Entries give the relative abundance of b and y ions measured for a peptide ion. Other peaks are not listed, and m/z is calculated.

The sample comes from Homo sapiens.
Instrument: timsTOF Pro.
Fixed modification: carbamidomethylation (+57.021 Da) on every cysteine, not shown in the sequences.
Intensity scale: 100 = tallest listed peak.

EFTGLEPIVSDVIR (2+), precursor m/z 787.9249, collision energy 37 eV
  [1298.731,22.0%] y12
  [1197.684,14.6%] y11
  [1140.662,11.1%] y10
  [1027.578,24.3%] y9
  [898.536,100.0%] y8
  [801.483,7.7%] y7
  [774.367,10.3%] b7
  [688.399,24.0%] y6
  [677.314,18.9%] b6
  [589.330,41.1%] y5
  [548.271,28.6%] b5
  [502.298,16.9%] y4
  [435.187,28.6%] b4
  [387.271,20.0%] y3
  [378.166,32.3%] b3
  [288.203,26.0%] y2
  [277.118,29.4%] b2

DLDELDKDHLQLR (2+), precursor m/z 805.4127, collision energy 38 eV
  [1381.707,64.5%] y11
  [1194.564,37.1%] b10
  [1081.480,19.4%] b9
  [1024.553,69.3%] y8
  [944.421,79.1%] b8
  [909.526,48.4%] y7
  [829.394,91.9%] b7
  [781.432,62.9%] y6
  [701.299,70.9%] b6
  [666.405,88.7%] y5
  [473.188,32.3%] b4
  [416.262,59.7%] y3
  [344.145,100.0%] b3

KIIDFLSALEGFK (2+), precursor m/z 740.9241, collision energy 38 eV
  [1352.746,30.1%] y12
  [1334.735,6.8%] b12
  [1239.662,52.1%] y11
  [1187.667,27.0%] b11
  [1130.646,6.1%] b10
  [1126.578,63.8%] y10
  [1011.551,46.0%] y9
  [1001.603,31.9%] b9
  [888.519,13.5%] b8
  [864.483,46.6%] y8
  [817.482,29.4%] b7
  [751.398,100.0%] y7
  [730.450,36.8%] b6
  [664.366,46.6%] y6
  [617.366,36.2%] b5
  [593.329,84.0%] y5
  [480.245,27.0%] y4
  [470.297,39.9%] b4
  [355.270,63.8%] b3
  [351.203,71.8%] y3
  [294.181,21.5%] y2
  [242.186,49.1%] b2

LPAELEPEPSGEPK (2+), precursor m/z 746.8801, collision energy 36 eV
  [1282.616,36.8%] y12
  [1082.536,58.6%] y10
  [969.452,49.4%] y9
  [840.410,42.5%] y8
  [743.357,77.0%] y7
  [653.350,66.7%] b6
  [614.314,100.0%] y6
  [524.308,23.0%] b5
  [517.262,34.5%] y5
  [411.224,59.8%] b4
  [282.181,75.9%] b3
  [244.166,75.9%] y2
  [211.144,67.8%] b2

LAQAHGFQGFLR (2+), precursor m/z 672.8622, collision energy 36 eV
  [1231.633,13.1%] y11
  [1160.596,10.2%] y10
  [1057.521,5.7%] b10
  [1032.537,44.5%] y9
  [961.500,47.8%] y8
  [853.432,11.8%] b8
  [824.441,100.0%] y7
  [767.420,56.3%] y6
  [725.373,9.4%] b7
  [620.352,22.9%] y5
  [521.283,28.2%] b5
  [492.293,15.5%] y4
  [435.271,33.5%] y3
  [384.224,25.7%] b4
  [313.187,41.6%] b3
  [288.203,23.3%] y2